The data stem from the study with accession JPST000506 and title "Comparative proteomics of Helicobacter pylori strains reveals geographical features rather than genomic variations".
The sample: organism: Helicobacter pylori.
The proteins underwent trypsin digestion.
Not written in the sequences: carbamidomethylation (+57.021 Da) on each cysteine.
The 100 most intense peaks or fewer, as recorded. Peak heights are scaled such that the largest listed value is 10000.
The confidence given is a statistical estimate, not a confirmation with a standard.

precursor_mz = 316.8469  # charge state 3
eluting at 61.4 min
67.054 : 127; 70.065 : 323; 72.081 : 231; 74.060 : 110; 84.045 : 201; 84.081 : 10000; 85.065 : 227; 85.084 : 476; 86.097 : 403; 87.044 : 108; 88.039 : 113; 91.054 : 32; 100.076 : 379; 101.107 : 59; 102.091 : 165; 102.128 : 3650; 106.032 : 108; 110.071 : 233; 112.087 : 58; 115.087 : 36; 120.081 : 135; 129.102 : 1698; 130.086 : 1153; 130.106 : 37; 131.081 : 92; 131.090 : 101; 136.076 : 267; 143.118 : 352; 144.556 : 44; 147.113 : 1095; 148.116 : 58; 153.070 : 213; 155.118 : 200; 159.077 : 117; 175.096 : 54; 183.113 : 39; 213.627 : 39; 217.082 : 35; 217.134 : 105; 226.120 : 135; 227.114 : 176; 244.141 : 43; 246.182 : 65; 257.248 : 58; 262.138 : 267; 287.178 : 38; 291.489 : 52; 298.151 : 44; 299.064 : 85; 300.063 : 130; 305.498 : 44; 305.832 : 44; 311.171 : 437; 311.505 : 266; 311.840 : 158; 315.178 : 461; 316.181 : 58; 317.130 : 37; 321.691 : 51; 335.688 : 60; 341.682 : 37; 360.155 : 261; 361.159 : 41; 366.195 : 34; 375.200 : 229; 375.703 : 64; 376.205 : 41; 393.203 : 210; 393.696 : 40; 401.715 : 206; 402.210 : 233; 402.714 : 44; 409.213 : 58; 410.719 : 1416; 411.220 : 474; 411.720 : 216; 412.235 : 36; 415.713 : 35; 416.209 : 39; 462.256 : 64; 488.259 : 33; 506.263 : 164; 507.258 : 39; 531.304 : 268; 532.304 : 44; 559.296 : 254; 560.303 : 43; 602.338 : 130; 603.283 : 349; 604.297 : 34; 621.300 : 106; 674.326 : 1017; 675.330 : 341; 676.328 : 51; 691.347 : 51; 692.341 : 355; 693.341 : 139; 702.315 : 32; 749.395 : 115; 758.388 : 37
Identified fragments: 70.065 -> immonium P, 74.060 -> y1^2, 84.081 -> immonium K-17, 85.084 -> immonium K-17 isotope, 88.039 -> immonium D, 101.107 -> a1, 112.087 -> immonium R-17, 120.081 -> immonium F, 129.102 -> y1-18, 130.086 -> y1-17, 130.106 -> y1-18 isotope, 131.090 -> y1-17 isotope, 147.113 -> y1, 148.116 -> y1 isotope, 183.113 -> b2-17, 213.627 -> b4-17^2, 262.138 -> y2, 311.171 -> p-17^3, 311.505 -> p-17^3 isotope, 311.840 -> p-17^3 2nd isotope, 315.178 -> int. ASR, 316.181 -> int. ASR isotope, 335.688 -> b6-17^2, 360.155 -> int. PFD, 361.159 -> int. PFD isotope, 366.195 -> y6-18^2, 375.200 -> y6^2, 375.703 -> y6^2 isotope, 376.205 -> y6^2 2nd isotope, 393.203 -> b7-17^2, 401.715 -> b7^2, 402.210 -> y7-17^2, 402.714 -> y7-17^2 isotope, 409.213 -> y3, 410.719 -> y7^2, 411.220 -> y7^2 isotope, 411.720 -> y7^2 2nd isotope, 488.259 -> int. SRPF, 506.263 -> y4, 749.395 -> y6
Proposed peptide: KASRPFDK
Confidence: 98%
Other candidates: nothing close
Mods: none
Formula: C42H69N13O12
Error: +0.0 ppm
Backbone bonds with an ion: 6 of 7
Measured neutral mass: 947.519 Da
Order not fixed by the main ion series: S3-R4